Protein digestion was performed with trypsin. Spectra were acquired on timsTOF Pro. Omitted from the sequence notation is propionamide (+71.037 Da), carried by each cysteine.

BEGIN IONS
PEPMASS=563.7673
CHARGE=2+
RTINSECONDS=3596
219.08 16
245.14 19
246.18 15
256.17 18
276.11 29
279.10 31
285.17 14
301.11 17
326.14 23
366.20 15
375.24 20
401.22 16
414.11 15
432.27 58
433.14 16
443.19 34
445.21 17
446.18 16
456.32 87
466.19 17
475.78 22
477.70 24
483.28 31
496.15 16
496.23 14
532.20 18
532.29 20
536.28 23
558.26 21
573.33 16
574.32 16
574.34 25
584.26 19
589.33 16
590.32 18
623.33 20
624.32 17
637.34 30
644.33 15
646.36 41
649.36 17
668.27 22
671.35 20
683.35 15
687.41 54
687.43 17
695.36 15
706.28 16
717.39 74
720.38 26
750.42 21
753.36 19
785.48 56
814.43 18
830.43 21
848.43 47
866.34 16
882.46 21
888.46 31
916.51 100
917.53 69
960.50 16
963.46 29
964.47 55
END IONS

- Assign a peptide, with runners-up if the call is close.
  YDMADVWVK
Estimated confidence: 99%

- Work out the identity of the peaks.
  y6 717.39, y3 432.27, y7 848.43, y5 646.36, b2 279.10, y8 963.46, y7-H2O 830.43, y2 246.18

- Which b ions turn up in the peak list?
  b2.